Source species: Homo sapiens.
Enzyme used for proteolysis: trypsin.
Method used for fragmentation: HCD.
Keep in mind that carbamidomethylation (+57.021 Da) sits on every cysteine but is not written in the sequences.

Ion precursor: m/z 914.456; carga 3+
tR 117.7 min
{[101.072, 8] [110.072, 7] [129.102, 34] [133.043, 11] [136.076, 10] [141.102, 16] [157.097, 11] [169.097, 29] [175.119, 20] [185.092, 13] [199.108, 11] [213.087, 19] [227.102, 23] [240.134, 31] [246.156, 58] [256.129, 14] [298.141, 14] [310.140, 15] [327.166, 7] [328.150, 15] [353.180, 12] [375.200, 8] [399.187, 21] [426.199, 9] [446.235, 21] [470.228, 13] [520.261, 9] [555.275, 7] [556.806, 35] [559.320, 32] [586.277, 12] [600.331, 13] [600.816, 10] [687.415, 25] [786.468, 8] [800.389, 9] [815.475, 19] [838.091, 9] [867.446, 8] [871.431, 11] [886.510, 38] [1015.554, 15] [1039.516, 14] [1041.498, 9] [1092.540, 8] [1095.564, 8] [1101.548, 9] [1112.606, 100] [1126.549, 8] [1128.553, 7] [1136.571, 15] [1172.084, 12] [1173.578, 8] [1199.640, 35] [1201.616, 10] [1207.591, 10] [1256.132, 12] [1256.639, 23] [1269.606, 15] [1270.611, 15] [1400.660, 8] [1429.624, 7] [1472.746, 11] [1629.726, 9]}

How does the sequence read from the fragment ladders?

The neutral mass is 2740.346 Da for the 3+ precursor at m/z 914.456.

The y ions, taken from the C-terminus, build up from water plus a proton (19.018):
y1 175.119: +156.101 = R
y2 246.156: +71.037 = A
y3 375.200: +129.044 = E
y4 446.235: +71.035 = A
y5 559.320: +113.085 = L/I
y6 687.415: +128.095 = K
y7 815.475: +128.060 = Q
y8 886.510: +71.035 = A
y9 1015.554: +129.044 = E
y10 1112.606: +97.052 = P
y11 1199.640: +87.034 = S
y13 1472.746: +273.106 = a mass that would fit C(+57.02) + L/I, or S + W
Intact peptide (MH+) less the final y ion: 1268.61 = a stretch that the mass alone does not identify

Reading from the N-terminal end, the b series starts at a proton (1.007):
b? 328.150: +327.143 = a stretch that the mass alone does not identify
b? 399.187: +71.037 = A
b? 470.228: +71.041 = A
b? 1041.498: +571.270 = a stretch that the mass alone does not identify
b? 1269.606: +228.108 = a mass that would fit D + L/I, or E + V, or M + P
b? 1429.624: +160.018 = C(+57.02)

Between the cleavages of b 1429.624 and y 1199.640, by the precursor mass: 113.10 = L/I

Sequence with mass gaps: [gap 327.143]AA[gap 571.270][gap 228.108]CLSPEAQKLAEAR. I and L are not distinguished.

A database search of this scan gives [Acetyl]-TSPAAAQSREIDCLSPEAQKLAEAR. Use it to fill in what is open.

327.143 Da is [Acetyl]-TSP, whose residues add up to 327.143.
571.270 Da is AQSRE, whose residues add up to 571.271.
228.108 Da is ID, whose residues add up to 228.111.
Its calculated mass is 2740.345 Da, and the precursor gives 2740.346.

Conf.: secure, 99%
Ion assignments: {"immonium Q": 101.072, "immonium C(cam)": 133.043, "internal-PA-CO": 141.102, "internal-SP-CO": 157.097, "internal-PA": 169.097, "y1": 175.119, "internal-SP": 185.092, "internal-PE-CO": 199.108, "b2-H2O": 213.087, "internal-PE": 227.102, "internal-PAA": 240.134, "y2": 246.156, "internal-SPA": 256.129, "internal-PEA": 298.141, "b3-H2O": 310.140, "internal-SPAA": 327.166, "b3": 328.150, "y3": 375.200, "b4": 399.187, "internal-PEAQ": 426.199, "y4": 446.235, "b5": 470.228, "y10++": 556.806, "y5": 559.320, "y6": 687.415, "y7": 815.475, "y8": 886.510, "y9": 1015.554, "b10": 1041.498, "y19-NH3++": 1092.540, "y10": 1112.606, "y20++": 1136.571, "y21++": 1172.084, "y11": 1199.640, "y23++": 1256.132, "y23++ 13C": 1256.639, "b12": 1269.606, "b12 13C": 1270.611, "b13": 1429.624, "y13": 1472.746}